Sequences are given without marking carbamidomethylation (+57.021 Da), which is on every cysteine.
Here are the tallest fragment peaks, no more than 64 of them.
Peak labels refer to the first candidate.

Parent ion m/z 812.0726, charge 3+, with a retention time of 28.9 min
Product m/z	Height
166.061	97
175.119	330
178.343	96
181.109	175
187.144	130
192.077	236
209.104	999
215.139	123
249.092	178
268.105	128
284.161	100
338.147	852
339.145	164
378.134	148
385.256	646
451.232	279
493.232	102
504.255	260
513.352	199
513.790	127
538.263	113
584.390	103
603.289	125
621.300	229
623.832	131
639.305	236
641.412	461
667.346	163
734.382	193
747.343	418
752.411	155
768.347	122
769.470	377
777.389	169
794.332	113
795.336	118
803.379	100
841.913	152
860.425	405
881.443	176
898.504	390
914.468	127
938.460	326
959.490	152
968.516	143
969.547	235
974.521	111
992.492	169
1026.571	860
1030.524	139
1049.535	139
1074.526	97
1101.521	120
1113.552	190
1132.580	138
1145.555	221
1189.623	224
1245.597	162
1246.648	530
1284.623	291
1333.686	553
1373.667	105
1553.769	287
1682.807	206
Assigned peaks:
- y1+, 175.119
- a2+, 181.109
- int TI-CO, 187.144
- b2+, 209.104
- int TI, 215.139
- b3+, 338.147
- y3+, 385.256
- b4+, 451.232
- y4+, 513.352
- y10++, 513.790
- b5+, 538.263
- y5+, 584.390
- b6-H2O+, 621.300
- y12++, 623.832
- b6+, 639.305
- y6+, 641.412
- y13++, 667.346
- b7-H2O+, 734.382
- y7+, 769.470
- y15++, 777.389
- y16++, 841.913
- b8+, 881.443
- y8+, 898.504
- b9+, 938.460
- y9+, 969.547
- y19++, 992.492
- y10+, 1026.571
- b10+, 1101.521
- y21++, 1113.552
- y11+, 1189.623
- y12+, 1246.648
- y13+, 1333.686
- y15+, 1553.769
- y16+, 1682.807
Peptide matches: {"AHELSTIEGYSGYGAEQGAKPLR": 0.99}
Bonds covered: 20 of 22
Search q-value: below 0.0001
Source protein: LL-diaminopimelate aminotransferase, chloroplastic (DAP, Q93ZN9)
Precursor neutral mass: 2433.196 Da
Residues whose order the peaks leave open: A1-H2, P21-L22

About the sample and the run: Species: Arabidopsis thaliana. Sample conditions: material: whole seedlings; time: 11 days old. The protease used was trypsin. MS/MS on Orbitrap Fusion Lumos, fragmentation by HCD.